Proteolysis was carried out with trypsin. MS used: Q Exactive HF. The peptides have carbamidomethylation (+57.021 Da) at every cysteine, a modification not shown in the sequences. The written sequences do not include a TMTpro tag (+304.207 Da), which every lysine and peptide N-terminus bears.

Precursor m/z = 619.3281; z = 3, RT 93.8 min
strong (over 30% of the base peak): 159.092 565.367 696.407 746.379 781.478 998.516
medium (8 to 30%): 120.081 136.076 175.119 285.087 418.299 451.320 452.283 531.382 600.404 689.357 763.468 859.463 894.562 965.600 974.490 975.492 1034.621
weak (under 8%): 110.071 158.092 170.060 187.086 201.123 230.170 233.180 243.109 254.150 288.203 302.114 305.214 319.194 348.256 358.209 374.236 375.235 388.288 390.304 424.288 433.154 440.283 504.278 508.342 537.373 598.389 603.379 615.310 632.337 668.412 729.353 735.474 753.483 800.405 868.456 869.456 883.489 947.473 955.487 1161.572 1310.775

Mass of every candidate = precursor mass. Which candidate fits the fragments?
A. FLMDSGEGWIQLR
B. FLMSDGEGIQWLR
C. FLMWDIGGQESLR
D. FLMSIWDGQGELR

Best fit: C

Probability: 99%
Ion assignments: 120.081 imm. F; 158.092 y1-NH3+; 159.092 imm. W; 175.119 y1+; 201.123 internal SL; 243.109 internal GGQ; 288.203 y2+; 302.114 internal WD; 305.214 tag ion; 358.209 y3-NH3+; 375.235 y3+; 424.288 a1+; 433.154 internal MWD; 452.283 b1+; 504.278 y4+; 537.373 a2+; 565.367 b2+; 615.310 y5-NH3+; 632.337 y5+; 668.412 a3+; 689.357 y6+; 696.407 b3+; 729.353 y7-NH3+; 746.379 y7+; 859.463 y8+; 974.490 y9+